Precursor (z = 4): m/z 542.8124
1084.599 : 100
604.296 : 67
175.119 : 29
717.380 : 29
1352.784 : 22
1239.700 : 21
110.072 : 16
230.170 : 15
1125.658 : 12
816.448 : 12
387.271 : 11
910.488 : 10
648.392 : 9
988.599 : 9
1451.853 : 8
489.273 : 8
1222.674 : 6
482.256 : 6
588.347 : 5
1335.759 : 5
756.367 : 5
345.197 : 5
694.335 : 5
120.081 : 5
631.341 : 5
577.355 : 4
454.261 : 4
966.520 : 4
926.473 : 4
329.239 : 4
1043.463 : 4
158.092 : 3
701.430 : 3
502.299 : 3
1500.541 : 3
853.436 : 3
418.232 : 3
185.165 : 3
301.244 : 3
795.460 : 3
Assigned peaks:
175.119  y1
387.271  y3
502.299  y4
631.341  y5
988.599  y6
1125.658  y7
1239.700  y8
1352.784  y9
1451.853  y10
418.232  b2
489.273  b3
604.296  b4
717.380  b5
816.448  b6
158.092  y1-NH3
1222.674  y8-NH3
1335.759  y9-NH3
110.072  immonium H
230.170  intact tag
Suggested sequence: (tmt)-MGADIVLNHK(tmt)EDLVR (99%)
Chemical formula: C89[13C]8H164N24[15N]2O27S | Precursor error: +0.7 ppm | Cleavages seen: 12 of 14 | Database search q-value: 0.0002 | Source protein: Zinc-type alcohol dehydrogenase-like protein SAV2186 (SAV2186, P63475) | Residues: 192-206 | Observed mass: 2167.220 Da | Residues the ladder does not order: M1-G2, L13-V14

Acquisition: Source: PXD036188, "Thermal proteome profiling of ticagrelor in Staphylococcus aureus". Sample source (organism): Staphylococcus aureus. The digestion used trypsin. Instrument = Q Exactive.